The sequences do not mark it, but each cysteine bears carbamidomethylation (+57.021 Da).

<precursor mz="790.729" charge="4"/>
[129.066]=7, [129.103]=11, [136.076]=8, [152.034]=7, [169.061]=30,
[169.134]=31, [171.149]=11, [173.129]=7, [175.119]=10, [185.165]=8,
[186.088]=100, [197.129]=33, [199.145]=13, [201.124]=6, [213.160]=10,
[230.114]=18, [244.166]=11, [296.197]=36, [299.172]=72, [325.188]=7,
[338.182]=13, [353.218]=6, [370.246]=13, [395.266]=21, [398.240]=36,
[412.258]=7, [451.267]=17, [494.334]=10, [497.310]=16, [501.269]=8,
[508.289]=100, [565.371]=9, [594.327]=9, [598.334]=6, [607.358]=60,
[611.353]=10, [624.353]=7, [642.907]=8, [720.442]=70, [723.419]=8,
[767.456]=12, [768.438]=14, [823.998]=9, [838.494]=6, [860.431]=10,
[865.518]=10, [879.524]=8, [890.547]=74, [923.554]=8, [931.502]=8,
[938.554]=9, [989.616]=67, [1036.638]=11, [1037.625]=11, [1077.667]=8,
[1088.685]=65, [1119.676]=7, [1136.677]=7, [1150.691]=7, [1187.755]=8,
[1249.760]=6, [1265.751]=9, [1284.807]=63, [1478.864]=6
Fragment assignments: 136.076 (Imm-Y); 169.061 (b2-NH3); 169.134 (internal-PV-CO); 171.149 (internal-VV-CO); 173.129 (internal-LS-CO); 175.119 (y1); 185.165 (internal-LV-CO); 186.088 (b2); 197.129 (internal-PV); 199.145 (internal-VV); 201.124 (internal-LS); 213.160 (internal-LV); 230.114 (internal-TQ); 296.197 (internal-PVV); 299.172 (b3); 325.188 (internal-QPV); 338.182 (y2); 370.246 (a4); 395.266 (internal-PVVV); 398.240 (b4); 451.267 (y3); 494.334 (internal-PVVVV); 497.310 (b5); 508.289 (y4); 565.371 (internal-PVVVVA); 594.327 (b6-NH3); 607.358 (y5); 611.353 (b6); 642.907 (y12^2); 720.442 (y6); 723.419 (b14-NH3^2); 767.456 (b15^2); 823.998 (b16^2); 865.518 (b17-H2O^2); 890.547 (y8); 938.554 (b18^2); 989.616 (y9); 1088.685 (y10); 1187.755 (y11); 1284.807 (y12)
Hits:
  GQLVVNPEALKILSAITQPVVVVAIVGLYR (99%)
PTMs: none
Share of listed intensity explained: 85%
Backbone bonds with an ion: 18 of 29
Source protein: Guanylate-binding protein 2 (GBP2, P32456)
Neutral mass: 3158.887 Da
Order taken from the database: G1-Q2, P7-A15, T17-Q18, V23-A24

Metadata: Sample species: Homo sapiens. The proteins had been digested by trypsin. Note that fragmentation was by HCD.